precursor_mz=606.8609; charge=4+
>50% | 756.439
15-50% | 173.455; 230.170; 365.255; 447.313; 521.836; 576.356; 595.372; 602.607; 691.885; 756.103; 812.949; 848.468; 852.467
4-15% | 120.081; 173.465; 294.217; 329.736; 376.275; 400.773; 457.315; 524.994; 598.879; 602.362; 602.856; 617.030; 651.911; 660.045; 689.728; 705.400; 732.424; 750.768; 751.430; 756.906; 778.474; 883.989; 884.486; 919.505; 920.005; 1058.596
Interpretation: [+229.1629]-K[+229.1629]AAALEFLNRFEEAK[+229.1629]
Estimated probability: 99%
Elemental formula: C103[13C]12H185N24[15N]3O29; Mass error: -0.0 ppm; Backbone bonds with an ion: 13 of 14; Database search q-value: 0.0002; Protein: Stress-induced-phosphoprotein 1 (STIP1, P31948); Location: 78-92; Taxon: Homo sapiens; Precursor neutral mass: 2423.414 Da; Order taken from the database: N9-R10
Fragment matches: 376.28 -> y1, 447.31 -> y2, 576.36 -> y3, 705.40 -> y4, 852.47 -> y5, 691.89 -> y9(2+), 812.95 -> y11(2+), 848.47 -> y12(2+), 883.99 -> y13(2+), 919.51 -> y14(2+), 294.22 -> b1(2+), 329.74 -> b2(2+), 365.26 -> b3(2+), 400.77 -> b4(2+), 457.32 -> b5(2+), 521.84 -> b6(2+), 595.37 -> b7(2+), 651.91 -> b8(2+), 524.99 -> b10(3+), 617.03 -> b12(3+), 660.05 -> b13(3+), 778.47 -> b10-17(2+), 602.36 -> precursor-18(4+), 602.61 -> precursor-17(4+), 120.08 -> imm. F, 230.17 -> intact tag, 602.86 -> precursor-17(4+) iso1, 884.49 -> y13(2+) iso1, 920.01 -> y14(2+) iso1

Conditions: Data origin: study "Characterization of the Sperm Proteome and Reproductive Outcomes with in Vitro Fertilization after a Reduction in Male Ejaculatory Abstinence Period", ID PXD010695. The biological source of the sample is Homo sapiens. The sample: material: sperm from semen; clinical group: normal. Proteolysis was carried out with trypsin. These are HCD spectra acquired on Orbitrap Fusion.